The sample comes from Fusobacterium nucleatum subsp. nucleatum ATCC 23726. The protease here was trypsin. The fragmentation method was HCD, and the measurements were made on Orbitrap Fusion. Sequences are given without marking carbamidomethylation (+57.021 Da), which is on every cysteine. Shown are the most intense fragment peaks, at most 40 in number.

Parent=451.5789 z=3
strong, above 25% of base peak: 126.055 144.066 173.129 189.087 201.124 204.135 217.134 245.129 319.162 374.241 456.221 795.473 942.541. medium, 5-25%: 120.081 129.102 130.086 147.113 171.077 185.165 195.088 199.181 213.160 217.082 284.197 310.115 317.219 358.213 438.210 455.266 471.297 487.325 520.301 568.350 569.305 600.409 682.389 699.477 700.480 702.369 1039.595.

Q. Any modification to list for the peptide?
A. No reportable modification.

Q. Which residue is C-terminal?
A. K (lysine).

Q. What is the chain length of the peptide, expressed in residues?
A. A total of 12 residues.

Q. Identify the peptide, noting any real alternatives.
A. DTPPFLLLHGDK
Est. probability: 0.99

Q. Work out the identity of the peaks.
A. 120.081 imm F | 129.102 y1-H2O | 130.086 y1-NH3 | 147.113 y1 | 189.087 a2 | 217.082 b2 | 310.115 internal-HGD | 319.162 y3 | 358.213 internal-PFL | 438.210 y4-H2O | 455.266 internal-PPFL | 456.221 y4 | 471.297 internal-PFLL | 487.325 internal-FLLL | 520.301 y9++ | 568.350 internal-PPFLL | 569.305 y5 | 682.389 y6 | 795.473 y7 | 942.541 y8 | 1039.595 y9